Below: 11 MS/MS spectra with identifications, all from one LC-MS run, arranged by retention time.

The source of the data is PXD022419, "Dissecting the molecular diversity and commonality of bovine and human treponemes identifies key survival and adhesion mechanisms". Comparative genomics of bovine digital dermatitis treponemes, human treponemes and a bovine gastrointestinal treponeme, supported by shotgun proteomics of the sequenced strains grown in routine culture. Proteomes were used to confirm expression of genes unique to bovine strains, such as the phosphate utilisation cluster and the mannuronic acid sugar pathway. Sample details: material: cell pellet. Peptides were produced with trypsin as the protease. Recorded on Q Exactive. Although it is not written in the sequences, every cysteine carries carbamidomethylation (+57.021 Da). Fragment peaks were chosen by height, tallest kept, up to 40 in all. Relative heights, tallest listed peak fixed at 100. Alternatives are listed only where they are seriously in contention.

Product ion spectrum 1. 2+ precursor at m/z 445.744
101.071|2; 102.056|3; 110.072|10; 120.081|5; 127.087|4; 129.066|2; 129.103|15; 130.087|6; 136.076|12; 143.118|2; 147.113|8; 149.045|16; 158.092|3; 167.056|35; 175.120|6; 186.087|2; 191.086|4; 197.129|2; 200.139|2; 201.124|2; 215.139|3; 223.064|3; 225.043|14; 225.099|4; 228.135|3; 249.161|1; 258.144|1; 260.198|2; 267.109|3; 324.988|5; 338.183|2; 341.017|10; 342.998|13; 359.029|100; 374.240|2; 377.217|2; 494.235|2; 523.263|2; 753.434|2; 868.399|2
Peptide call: M(ox)AGQLNIK
Probability: 0.90
Peaks accounted for:
101.071 → Q immonium
129.103 → y1-H2O
130.087 → y1-NH3
147.113 → y1
191.086 → a2
260.198 → y2
374.240 → y3

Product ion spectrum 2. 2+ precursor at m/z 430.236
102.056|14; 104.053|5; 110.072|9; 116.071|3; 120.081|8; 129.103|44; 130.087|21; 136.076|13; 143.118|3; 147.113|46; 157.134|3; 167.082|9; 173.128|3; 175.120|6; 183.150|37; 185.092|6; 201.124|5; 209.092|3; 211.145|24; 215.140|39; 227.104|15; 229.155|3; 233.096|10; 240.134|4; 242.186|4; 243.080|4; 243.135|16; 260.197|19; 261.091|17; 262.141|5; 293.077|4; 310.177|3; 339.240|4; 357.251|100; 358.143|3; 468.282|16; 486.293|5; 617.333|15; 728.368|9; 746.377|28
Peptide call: IEMEPLK
Probability: 0.99
Peaks accounted for:
102.056 → E immonium
104.053 → M immonium
129.103 → y1-H2O
130.087 → y1-NH3
147.113 → y1
183.150 → internal-PL-CO
209.092 → internal-EP-H2O
211.145 → internal-PL
215.140 → a2
227.104 → internal-EP
233.096 → internal-EM-CO
242.186 → y2-H2O
243.080 → internal-EM-H2O
243.135 → b2
260.197 → y2
261.091 → internal-EM
339.240 → y3-H2O
357.251 → y3
358.143 → internal-MEP
468.282 → y4-H2O
486.293 → y4
617.333 → y5
728.368 → y6-H2O
746.377 → y6

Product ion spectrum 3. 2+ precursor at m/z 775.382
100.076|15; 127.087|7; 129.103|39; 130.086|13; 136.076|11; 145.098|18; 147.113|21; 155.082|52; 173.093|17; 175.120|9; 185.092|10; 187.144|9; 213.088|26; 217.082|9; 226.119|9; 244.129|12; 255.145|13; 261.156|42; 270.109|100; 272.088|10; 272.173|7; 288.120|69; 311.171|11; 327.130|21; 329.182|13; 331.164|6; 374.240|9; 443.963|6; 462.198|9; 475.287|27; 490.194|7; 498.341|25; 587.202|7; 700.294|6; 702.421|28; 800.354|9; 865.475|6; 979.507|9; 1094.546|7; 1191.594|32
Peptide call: ATDAPDNYGGITINK
Probability: 0.99
Peaks accounted for:
129.103 → y1-H2O
130.086 → y1-NH3
136.076 → Y immonium
145.098 → a2
147.113 → y1
155.082 → b2-H2O
173.093 → b2
185.092 → internal-PD-CO
213.088 → internal-PD
217.082 → internal-TD
244.129 → y2-NH3
261.156 → y2
270.109 → b3-H2O
288.120 → b3
311.171 → internal-TIN-H2O
327.130 → internal-PDN
329.182 → internal-TIN
374.240 → y3
475.287 → y4
490.194 → internal-PDNY
702.421 → y7
865.475 → y8
979.507 → y9
1094.546 → y10
1191.594 → y11

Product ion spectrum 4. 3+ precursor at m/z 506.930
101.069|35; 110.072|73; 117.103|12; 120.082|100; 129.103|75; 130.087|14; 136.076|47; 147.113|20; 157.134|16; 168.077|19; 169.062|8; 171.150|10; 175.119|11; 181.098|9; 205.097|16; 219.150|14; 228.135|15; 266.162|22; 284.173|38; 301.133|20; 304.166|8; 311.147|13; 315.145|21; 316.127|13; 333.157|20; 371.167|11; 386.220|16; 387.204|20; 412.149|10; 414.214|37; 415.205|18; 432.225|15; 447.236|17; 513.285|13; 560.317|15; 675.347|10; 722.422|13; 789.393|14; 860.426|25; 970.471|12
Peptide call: QGFVVQANDLYHK
Probability: 0.99
Peaks accounted for:
101.069 → a1
110.072 → H immonium
120.082 → F immonium
129.103 → y1-H2O
130.087 → y1-NH3
136.076 → Y immonium
147.113 → y1
168.077 → b2-H2O
169.062 → b2-NH3
205.097 → internal-GF
228.135 → internal-VQ
266.162 → y2-H2O
284.173 → y2
301.133 → internal-YH
304.166 → internal-GFV
315.145 → b3-H2O
316.127 → b3-NH3
333.157 → b3
414.214 → b4-H2O
432.225 → b4
447.236 → y3
513.285 → b5-H2O
560.317 → y4
675.347 → y5
789.393 → y6
860.426 → y7
970.471 → y8-H2O

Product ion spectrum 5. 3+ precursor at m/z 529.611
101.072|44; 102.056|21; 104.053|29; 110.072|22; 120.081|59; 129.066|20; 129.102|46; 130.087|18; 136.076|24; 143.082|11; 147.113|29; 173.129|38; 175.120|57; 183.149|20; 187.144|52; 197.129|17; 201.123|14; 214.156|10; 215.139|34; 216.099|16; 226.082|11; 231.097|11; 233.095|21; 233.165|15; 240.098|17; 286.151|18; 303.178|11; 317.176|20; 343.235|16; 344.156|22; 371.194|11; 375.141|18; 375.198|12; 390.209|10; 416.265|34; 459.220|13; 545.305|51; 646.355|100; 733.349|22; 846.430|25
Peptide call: NTQLEQNLTELQR
Probability: 0.99
Peaks accounted for:
101.072 → Q immonium
102.056 → E immonium
175.120 → y1
216.099 → b2
286.151 → y2-NH3
303.178 → y2
344.156 → b3
371.194 → internal-QLE
416.265 → y3
545.305 → y4
646.355 → y5

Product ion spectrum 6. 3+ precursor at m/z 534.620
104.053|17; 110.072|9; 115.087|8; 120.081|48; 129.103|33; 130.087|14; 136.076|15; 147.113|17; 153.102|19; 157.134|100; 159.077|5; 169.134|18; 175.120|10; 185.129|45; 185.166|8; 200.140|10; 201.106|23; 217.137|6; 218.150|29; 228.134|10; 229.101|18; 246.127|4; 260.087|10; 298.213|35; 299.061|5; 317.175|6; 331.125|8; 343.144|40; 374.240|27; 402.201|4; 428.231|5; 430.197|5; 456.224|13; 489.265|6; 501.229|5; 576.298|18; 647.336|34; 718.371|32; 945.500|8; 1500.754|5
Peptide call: AILMPMNLAASDGVAK
Probability: 0.99
Peaks accounted for:
104.053 → M immonium
129.103 → y1-H2O
130.087 → y1-NH3
147.113 → y1
157.134 → a2
159.077 → internal-AS
185.129 → b2
200.140 → y2-H2O
201.106 → internal-MP-CO
218.150 → y2
228.134 → internal-NL
229.101 → internal-MP
260.087 → internal-SDG
298.213 → b3
331.125 → internal-ASDG
343.144 → internal-PMN
374.240 → y4
489.265 → y5
576.298 → y6
647.336 → y7
718.371 → y8
945.500 → y10

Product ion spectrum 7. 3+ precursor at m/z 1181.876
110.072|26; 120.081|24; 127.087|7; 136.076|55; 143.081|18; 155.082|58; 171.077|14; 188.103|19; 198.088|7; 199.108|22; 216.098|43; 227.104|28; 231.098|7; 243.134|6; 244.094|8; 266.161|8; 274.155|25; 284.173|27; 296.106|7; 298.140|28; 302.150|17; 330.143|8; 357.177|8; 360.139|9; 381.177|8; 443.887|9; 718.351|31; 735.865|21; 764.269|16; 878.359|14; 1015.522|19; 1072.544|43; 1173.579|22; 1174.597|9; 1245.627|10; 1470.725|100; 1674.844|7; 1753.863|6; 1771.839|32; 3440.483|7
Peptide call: NTGGQCYITEEIENYPGFPEATGPSLSEAFHK
Probability: 0.90
Peaks accounted for:
110.072 → H immonium
120.081 → F immonium
127.087 → internal-PG-CO
136.076 → Y immonium
155.082 → internal-PG
188.103 → a2
198.088 → b2-H2O
199.108 → internal-PE-CO
216.098 → b2
227.104 → internal-PE
231.098 → internal-TE
243.134 → internal-EI
244.094 → internal-EN
266.161 → y2-H2O
284.173 → y2
298.140 → internal-PEA
302.150 → internal-PGF
330.143 → b4
357.177 → internal-IEN
360.139 → internal-TEE
718.351 → y6
735.865 → y14^2
764.269 → b7-NH3
1015.522 → y9
1072.544 → y10
1173.579 → y11
1470.725 → y14
1753.863 → y17-H2O

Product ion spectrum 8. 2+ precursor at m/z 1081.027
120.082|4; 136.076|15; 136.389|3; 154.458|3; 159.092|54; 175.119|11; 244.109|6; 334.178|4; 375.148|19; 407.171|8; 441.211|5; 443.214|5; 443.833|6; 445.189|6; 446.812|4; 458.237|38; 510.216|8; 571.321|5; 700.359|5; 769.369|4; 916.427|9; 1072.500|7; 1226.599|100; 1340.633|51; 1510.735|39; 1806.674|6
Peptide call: MGWYLGINPGGVSEEIPGER
Probability: 0.90
Peaks accounted for:
136.076 → Y immonium
159.092 → W immonium
175.119 → y1
244.109 → internal-GW
334.178 → internal-YLG
375.148 → b3
407.171 → internal-GWY
441.211 → y4-NH3
445.189 → internal-VSEE
458.237 → y4
571.321 → y5
700.359 → y6
916.427 → y8
1072.500 → parent-NH3^2
1226.599 → y12
1340.633 → y13
1510.735 → y15

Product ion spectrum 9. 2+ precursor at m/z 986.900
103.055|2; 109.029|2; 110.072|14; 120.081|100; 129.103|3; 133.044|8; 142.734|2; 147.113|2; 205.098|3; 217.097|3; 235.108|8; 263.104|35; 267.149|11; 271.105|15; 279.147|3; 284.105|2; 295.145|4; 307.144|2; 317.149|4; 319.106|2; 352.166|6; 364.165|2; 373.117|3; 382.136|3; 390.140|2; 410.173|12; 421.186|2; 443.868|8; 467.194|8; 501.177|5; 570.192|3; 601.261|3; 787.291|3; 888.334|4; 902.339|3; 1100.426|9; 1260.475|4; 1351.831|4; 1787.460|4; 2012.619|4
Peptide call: FDFFGVCPDCQSLEHD
Probability: 0.90
Peaks accounted for:
110.072 → H immonium
120.081 → F immonium
133.044 → C(cam) immonium
205.098 → internal-FG
235.108 → a2
263.104 → b2
267.149 → internal-FF-CO
271.105 → y2
295.145 → internal-FF
352.166 → internal-FFG
373.117 → internal-CPD
382.136 → y3-H2O
410.173 → b3
467.194 → internal-DFFG
501.177 → internal-PDCQ
1100.426 → y9
1260.475 → y10

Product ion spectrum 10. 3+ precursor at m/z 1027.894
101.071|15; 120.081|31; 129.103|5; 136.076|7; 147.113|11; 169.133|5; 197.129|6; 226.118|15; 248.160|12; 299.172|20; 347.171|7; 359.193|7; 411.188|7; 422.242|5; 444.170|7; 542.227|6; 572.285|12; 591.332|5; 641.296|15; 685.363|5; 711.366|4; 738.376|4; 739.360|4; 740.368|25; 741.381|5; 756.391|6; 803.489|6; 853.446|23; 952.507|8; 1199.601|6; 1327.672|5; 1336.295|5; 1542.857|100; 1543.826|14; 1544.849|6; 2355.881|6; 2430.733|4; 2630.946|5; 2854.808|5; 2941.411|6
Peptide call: LGQIETNPQFAQIVPPSEMVVLVTLETK
Probability: 0.90
Peaks accounted for:
101.071 → Q immonium
120.081 → F immonium
129.103 → y1-H2O
147.113 → y1
169.133 → internal-VP-CO
197.129 → internal-VP
226.118 → internal-PQ
248.160 → y2
299.172 → b3
347.171 → internal-QFA
359.193 → y3-H2O
411.188 → internal-PPSE
542.227 → internal-PPSEM
572.285 → internal-PQFAQ
591.332 → y5
641.296 → internal-PPSEMV
738.376 → b7-H2O
739.360 → b7-NH3
756.391 → b7
803.489 → y7
853.446 → b8
1199.601 → b11
1327.672 → b12
1542.857 → y14

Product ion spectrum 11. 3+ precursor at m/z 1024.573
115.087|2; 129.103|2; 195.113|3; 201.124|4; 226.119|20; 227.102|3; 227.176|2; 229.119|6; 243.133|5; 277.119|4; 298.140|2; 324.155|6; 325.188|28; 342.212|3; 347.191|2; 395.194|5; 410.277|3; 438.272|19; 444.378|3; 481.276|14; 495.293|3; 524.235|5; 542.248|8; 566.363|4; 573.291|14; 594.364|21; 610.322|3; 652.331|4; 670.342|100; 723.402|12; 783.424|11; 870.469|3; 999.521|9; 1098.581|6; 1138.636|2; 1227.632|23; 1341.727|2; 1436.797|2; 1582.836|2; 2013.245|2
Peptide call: GVPQVIPPNSTLIFEVELLEILPPEAEK
Probability: 0.90
Peaks accounted for:
129.103 → a2
195.113 → internal-PP
201.124 → internal-EV-CO
226.119 → internal-PQ
227.102 → internal-PE
227.176 → internal-LI
229.119 → internal-EV
243.133 → internal-EL
277.119 → internal-FE
298.140 → internal-PEA
324.155 → internal-PPE
325.188 → internal-VPQ
347.191 → y3
395.194 → internal-PPEA
438.272 → internal-PQVI
481.276 → b5
524.235 → internal-PPEAE
566.363 → a6
573.291 → y5
594.364 → b6
610.322 → internal-PPNSTL
652.331 → y6-H2O
670.342 → y6
783.424 → y7
1138.636 → y10